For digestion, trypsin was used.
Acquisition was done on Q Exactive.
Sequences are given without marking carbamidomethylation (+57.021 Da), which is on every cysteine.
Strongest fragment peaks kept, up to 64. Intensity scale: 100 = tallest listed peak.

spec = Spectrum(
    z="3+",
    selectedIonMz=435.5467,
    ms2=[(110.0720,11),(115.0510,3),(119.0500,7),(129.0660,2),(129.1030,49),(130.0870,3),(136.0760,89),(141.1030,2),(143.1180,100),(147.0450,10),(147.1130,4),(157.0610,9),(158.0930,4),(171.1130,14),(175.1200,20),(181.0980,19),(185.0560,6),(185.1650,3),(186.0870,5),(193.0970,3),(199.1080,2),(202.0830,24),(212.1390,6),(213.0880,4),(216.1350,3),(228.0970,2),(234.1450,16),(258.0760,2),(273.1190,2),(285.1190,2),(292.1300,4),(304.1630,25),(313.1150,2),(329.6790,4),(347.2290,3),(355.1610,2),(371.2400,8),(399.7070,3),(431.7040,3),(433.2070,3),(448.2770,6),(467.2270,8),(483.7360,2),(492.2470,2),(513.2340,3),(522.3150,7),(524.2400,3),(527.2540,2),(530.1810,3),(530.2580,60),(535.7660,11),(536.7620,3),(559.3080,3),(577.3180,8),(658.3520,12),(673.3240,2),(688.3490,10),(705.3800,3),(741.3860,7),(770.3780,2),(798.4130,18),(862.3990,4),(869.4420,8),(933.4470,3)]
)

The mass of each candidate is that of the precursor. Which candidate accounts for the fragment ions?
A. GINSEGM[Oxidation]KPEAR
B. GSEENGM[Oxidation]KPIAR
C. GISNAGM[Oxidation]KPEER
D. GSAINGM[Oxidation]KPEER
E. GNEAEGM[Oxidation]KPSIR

Answer: C
In terms of matched b and y ions, the counts are 4 for A, 1 for B, 12 for C, 8 for D and 1 for E.

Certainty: confident
Assignments: y1+ (175.12), y2+ (304.16), y3+ (433.21), y4+ (530.26), y5+ (658.35), y5++ (329.68), y7+ (862.40), y7++ (431.70), y8+ (933.45), y8++ (467.23), y9++ (524.24), b2+ (171.11), y1-NH3+ (158.09), y4-NH3+ (513.23), y6-CH4SO+ (741.39), y7-CH4SO+ (798.41), y7-CH4SO++ (399.71), y9-CH4SO++ (492.25), b4-NH3+ (355.16), a2+ (143.12), SNA internal (273.12)